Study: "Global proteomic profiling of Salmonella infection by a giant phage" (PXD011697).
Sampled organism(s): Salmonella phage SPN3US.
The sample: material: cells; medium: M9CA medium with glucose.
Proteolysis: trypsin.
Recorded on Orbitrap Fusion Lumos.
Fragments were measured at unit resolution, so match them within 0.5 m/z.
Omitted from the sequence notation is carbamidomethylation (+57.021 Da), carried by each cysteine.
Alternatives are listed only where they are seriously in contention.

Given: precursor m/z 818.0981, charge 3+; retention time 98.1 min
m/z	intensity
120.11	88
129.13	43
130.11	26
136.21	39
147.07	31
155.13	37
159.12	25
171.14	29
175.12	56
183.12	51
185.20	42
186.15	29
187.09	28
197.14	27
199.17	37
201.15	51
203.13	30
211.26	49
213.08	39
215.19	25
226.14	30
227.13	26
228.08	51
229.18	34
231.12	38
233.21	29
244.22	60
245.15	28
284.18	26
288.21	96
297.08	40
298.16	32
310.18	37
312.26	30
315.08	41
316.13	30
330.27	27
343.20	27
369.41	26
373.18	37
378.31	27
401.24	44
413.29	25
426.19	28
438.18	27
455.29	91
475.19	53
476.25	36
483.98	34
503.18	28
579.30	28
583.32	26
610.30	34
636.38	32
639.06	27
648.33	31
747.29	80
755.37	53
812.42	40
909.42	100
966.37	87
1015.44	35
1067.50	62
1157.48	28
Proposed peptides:
#1 VMGLPIVQGDFPMTGPGPQELIR, very high
Mods: none
Formula: C110H178N28O31S2
Calculated mass: 2451.2654 Da
Precursor mass error: +2.9 ppm
Matched intensity: 36%
Backbone bonds with an ion: 9 of 22
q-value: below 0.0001
Protein: Putative virion structural protein 19 (SPN3US_0153, G5DEP6)
Location: 73-95
Taxon: Salmonella phage
Neutral mass: 2451.272 Da
Order not fixed by the main ion series: V1-M2, G3-F11, P12-M13, P18-L21
Peak assignments: 120.11 imm(F); 175.12 y1; 201.15 y3++ or b4++; 203.13 a2; 213.08 b2-H2O; 231.12 b2; 288.21 y2; 378.31 y6++; 401.24 y3 or b4; 579.30 b11++; 583.32 a6; 648.33 y12++; 755.37 y6; 812.42 y7; 909.42 y8; 966.37 y9; 1067.50 y10; 1157.48 b11